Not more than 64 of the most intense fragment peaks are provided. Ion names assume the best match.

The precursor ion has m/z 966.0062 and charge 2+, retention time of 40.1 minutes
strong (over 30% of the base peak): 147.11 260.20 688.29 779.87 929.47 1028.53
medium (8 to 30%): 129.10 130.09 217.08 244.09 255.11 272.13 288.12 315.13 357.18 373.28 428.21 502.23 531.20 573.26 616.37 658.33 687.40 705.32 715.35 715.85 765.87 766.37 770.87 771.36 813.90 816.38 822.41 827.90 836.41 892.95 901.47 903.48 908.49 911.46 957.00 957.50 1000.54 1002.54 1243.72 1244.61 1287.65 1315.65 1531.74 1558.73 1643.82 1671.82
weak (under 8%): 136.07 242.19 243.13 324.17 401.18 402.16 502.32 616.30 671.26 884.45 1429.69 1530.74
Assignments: y1+ 147.11, y2+ 260.20, y3+ 373.28, y4+ 502.32, y5+ 616.37, y6+ 687.40, y8+ 903.48, y9+ 1002.54, y11+ 1243.72, y16++ 908.49, b2+ 272.13, b3+ 401.18, b4+ 502.23, b5+ 573.26, b6+ 688.29, b7+ 816.38, b8+ 929.47, b9+ 1028.53, b11+ 1244.61, b12+ 1315.65, b12++ 658.33, b13+ 1429.69, b13++ 715.35, b14+ 1558.73, b14++ 779.87, b15+ 1671.82, b15++ 836.41, b16++ 892.95, y1-H2O+ 129.10, y1-NH3+ 130.09, y2-H2O+ 242.19, b2-NH3+ 255.11, b6-NH3+ 671.26, b8-H2O+ 911.46, b14-H2O++ 770.87, b14-NH3++ 771.36, b15-NH3++ 827.90, b16-NH3++ 884.45, a8+ 901.47, a9+ 1000.54, a12+ 1287.65, a14+ 1530.74, a15+ 1643.82, precursor-H2O++ 957.00, precursor-NH3++ 957.50, internal SE 217.08, internal EL 243.13, internal NE 244.09, internal TAD 288.12, internal EAN 315.13, internal NEL 357.18, internal SEAN 402.16, internal ANEL 428.21, b13++ isotope 715.85, a14+ isotope 1531.74
Best match: DRETADKLVSEANELIK
Match confidence: 99%
Formula: C81H139N23O31; Calculated mass: 1930.0007 Da; Precursor error: -1.5 ppm; Explained intensity: 90%; Bond coverage: 15 of 16; Neutral mass: 1929.998 Da; Order not fixed by the main ion series: S10-E11

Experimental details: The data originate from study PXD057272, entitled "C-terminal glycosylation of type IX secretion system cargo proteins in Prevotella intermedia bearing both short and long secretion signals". The sample was sourced from Prevotella intermedia ATCC 25611 = DSM 20706. Experimental condition: strain: ATCC 25611; medium: brain-heart infusion and tryptic soy broth with hemin, vitamin K and cysteine; time: 24 h growth. The peptides result from digestion with trypsin. Measured on Orbitrap Fusion Lumos.